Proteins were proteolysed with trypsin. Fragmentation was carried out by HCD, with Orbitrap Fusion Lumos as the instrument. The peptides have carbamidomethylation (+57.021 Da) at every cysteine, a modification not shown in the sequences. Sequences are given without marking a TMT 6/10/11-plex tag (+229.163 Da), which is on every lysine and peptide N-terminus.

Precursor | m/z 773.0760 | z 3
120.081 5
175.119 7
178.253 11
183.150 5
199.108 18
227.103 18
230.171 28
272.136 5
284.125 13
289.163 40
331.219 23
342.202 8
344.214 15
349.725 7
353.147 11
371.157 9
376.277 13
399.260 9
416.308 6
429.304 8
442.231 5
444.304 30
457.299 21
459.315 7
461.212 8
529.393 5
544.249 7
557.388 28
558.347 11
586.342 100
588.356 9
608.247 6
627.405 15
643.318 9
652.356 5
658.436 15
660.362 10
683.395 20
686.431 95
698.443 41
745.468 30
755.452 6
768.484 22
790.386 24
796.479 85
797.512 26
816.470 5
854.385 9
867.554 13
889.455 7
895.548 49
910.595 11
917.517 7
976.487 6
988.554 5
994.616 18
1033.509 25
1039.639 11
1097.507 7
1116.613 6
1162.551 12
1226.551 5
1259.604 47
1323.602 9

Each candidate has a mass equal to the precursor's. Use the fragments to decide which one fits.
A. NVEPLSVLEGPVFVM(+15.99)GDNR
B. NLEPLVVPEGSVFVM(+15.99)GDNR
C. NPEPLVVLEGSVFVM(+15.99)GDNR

NLEPLVVPEGSVFVM(+15.99)GDNR, candidate B.

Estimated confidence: almost certain, 99%
Identified fragments:
120.081  immonium F
175.119  y1
230.171  whole tag
272.136  y2-17
284.125  int PEG
289.163  y2
344.214  b1
371.157  int PEGS
429.304  a2
457.299  b2
461.212  y4
544.249  y5-64
558.347  a3
586.342  b3
608.247  y5
643.318  y6-64
683.395  b4
768.484  a5
790.386  y7-64
796.479  b5
854.385  y7
867.554  a6
889.455  y8-64
895.548  b6
976.487  y9-64
994.616  b7
1033.509  y10-64
1097.507  y10
1162.551  y11-64
1226.551  y11
1259.604  y12-64
1323.602  y12